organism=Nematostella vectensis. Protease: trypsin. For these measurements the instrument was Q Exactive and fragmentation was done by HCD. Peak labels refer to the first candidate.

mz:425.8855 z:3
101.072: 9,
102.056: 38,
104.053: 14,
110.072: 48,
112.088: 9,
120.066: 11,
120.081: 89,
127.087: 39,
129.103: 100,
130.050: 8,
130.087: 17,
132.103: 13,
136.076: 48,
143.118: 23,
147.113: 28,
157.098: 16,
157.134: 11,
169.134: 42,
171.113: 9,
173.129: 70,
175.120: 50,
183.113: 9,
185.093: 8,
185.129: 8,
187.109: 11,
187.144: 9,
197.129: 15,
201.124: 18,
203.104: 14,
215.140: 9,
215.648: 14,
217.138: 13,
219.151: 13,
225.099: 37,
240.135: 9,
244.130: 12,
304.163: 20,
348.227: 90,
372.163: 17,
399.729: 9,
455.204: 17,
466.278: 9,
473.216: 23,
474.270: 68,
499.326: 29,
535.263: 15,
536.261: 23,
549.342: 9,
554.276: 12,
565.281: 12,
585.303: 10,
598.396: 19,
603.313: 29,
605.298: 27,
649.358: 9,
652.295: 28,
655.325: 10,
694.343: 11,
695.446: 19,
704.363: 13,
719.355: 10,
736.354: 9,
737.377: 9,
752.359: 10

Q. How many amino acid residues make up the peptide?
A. The peptide has 11 residues.

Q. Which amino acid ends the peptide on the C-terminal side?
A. R = arginine.

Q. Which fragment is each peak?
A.
102.056 imm E
110.072 imm H
112.088 imm R-NH3
120.081 imm F
175.120 y1
225.099 b2
304.163 y2
455.204 b4-H2O
473.216 b4
474.270 y4
554.276 b5-H2O
585.303 y5-H2O
603.313 y5
655.325 b6-H2O
704.363 y6

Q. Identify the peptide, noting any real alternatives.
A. SHFTVTEGIER - 99%

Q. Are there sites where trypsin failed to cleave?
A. No missed sites.

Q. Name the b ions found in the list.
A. b2 and b4.

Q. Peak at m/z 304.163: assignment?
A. The annotation at m/z 304.163 is y2, which stands for the last 2 residues (ER), charge 1+.

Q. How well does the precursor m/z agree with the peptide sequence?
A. Against the calculated m/z of 425.8824, the error is +7.2 ppm.